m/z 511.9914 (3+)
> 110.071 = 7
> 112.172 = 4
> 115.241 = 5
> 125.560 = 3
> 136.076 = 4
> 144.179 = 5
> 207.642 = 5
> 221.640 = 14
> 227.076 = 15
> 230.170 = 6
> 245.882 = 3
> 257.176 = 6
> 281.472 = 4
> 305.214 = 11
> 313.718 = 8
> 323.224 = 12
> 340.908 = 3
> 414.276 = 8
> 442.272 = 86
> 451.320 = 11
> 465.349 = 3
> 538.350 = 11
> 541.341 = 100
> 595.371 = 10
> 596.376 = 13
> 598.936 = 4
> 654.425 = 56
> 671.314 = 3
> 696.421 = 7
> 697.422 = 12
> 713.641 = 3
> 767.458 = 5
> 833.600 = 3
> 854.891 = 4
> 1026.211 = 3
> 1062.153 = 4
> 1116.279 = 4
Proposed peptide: [TMTpro]-HVIIATGSK[TMTpro]
Posterior probability: 0.99
Close rivals: none
Calculated monoisotopic mass: 1532.9536 Da
Precursor error: -0.8 ppm
Matched intensity: 70%
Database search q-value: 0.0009
Neutral mass: 1532.952 Da
Fragment matches: 110.071 -> immonium H, 221.640 -> b1++, 305.214 -> tag ion, 414.276 -> a1, 442.272 -> b1, 451.320 -> y1, 538.350 -> y2, 541.341 -> b2, 595.371 -> y3, 654.425 -> b3, 696.421 -> y4, 767.458 -> y5

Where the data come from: Protein digestion was performed with trypsin. Measured on Orbitrap Exploris 480. The peak lists were processed by MaxQuant, which moves fragments of known charge to their 1+ m/z.